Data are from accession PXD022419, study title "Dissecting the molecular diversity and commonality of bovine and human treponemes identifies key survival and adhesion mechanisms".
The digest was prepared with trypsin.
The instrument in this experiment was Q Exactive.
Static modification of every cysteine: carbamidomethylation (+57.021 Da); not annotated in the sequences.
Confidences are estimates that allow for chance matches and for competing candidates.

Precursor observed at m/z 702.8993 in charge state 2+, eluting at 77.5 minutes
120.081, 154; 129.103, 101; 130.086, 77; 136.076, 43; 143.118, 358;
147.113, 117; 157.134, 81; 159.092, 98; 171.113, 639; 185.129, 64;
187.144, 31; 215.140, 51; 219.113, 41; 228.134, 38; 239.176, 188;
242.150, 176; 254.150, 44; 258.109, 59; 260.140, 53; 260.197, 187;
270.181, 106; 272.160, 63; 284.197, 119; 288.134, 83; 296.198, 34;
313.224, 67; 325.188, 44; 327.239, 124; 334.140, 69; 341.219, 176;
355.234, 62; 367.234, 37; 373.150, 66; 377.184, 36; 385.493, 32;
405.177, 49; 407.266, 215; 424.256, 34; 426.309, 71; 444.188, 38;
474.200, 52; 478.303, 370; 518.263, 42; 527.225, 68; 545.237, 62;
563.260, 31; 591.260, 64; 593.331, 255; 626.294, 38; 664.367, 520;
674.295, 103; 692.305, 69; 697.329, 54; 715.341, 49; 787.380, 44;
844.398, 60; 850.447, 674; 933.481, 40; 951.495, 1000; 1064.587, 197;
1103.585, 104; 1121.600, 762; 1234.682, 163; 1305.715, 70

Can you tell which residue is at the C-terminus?
Lysine (K)

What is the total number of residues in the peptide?
A total of 13 residues.

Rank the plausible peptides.
VALGLTWADAFLK
Posterior probability: 0.99
Also possible: none

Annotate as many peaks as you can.
120.081 = immonium F, 129.103 = y1-H2O, 130.086 = y1-NH3, 143.118 = a2, 147.113 = y1, 157.134 = internal AL-CO, 159.092 = immonium W, 171.113 = b2, 185.129 = internal AL, 187.144 = internal LT-CO, 215.140 = internal LT, 219.113 = internal AF, 242.150 = internal ALG, 254.150 = internal GLT-H2O, 258.109 = internal ADA, 260.140 = internal TW-CO, 260.197 = y2, 272.160 = internal GLT, 284.197 = b3, 288.134 = internal TW, 313.224 = a4, 334.140 = internal DAF, 341.219 = b4, 355.234 = internal ALGL, 373.150 = internal WAD, 405.177 = internal ADAF, 407.266 = y3, 444.188 = internal WADA, 474.200 = internal TWAD, 478.303 = y4, 593.331 = y5, 664.367 = y6, 850.447 = y7, 933.481 = y8-H2O, 951.495 = y8, 1064.587 = y9, 1103.585 = y10-H2O, 1121.600 = y10, 1234.682 = y11, 1305.715 = y12